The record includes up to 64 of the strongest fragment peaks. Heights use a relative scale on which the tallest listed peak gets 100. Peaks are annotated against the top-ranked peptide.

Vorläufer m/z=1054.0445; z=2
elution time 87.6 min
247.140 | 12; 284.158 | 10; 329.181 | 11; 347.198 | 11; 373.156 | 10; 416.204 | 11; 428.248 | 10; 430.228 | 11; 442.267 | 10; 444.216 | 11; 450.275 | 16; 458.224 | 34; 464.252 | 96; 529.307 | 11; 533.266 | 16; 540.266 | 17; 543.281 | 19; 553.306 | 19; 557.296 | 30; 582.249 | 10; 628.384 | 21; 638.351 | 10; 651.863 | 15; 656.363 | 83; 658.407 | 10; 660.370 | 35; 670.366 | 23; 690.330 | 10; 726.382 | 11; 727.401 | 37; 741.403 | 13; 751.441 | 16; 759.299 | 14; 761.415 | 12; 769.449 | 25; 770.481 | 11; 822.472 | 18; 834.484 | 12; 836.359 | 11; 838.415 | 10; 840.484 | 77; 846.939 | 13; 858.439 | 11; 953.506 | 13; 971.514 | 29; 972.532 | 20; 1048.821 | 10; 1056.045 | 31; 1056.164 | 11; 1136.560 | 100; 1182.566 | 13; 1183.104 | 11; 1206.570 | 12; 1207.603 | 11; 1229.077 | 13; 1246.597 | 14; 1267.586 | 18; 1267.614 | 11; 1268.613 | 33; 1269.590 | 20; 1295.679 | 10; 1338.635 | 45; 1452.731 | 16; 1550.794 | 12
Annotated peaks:
- y4, 464.252
- y6, 660.370
- y7, 761.415
- y10, 1136.560
- y11, 1267.614
- y12, 1338.635
- y14, 1550.794
- b4, 458.224
- b5, 557.296
- b6, 656.363
- b7, 769.449
- b8, 840.484
- b9, 971.514
- y8-H2O, 858.439
- b5-NH3, 540.266
- b6-H2O, 638.351
- b7-H2O, 751.441
- b8-H2O, 822.472
- b9-H2O, 953.506
- a4, 430.228
- int TQV, 329.181
- int TQVV, 428.248
Top candidate: LDTQVVLAMPYDTPVPGYK [99%]
Modifications: none
Elemental formula: C97H151N21O29S
Calculated monoisotopic mass: 2106.0707 Da
Explained intensity: 53%
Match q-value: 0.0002
Species: Homo sapiens
Measured neutral mass: 2106.074 Da
Termini: one end was not made by the enzyme
Order not fixed by the main ion series: L1-Q4, P10-D12, P14-V15, P16-K19

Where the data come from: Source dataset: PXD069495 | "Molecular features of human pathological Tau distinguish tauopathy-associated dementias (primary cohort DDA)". This sample is of Homo sapiens origin. Sample conditions: material: cerebral cortex; clinical group: Alzheimer disease; extract: sarkosyl-insoluble fraction. Proteolysis was carried out with trypsin. Instrument of acquisition: timsTOF Pro.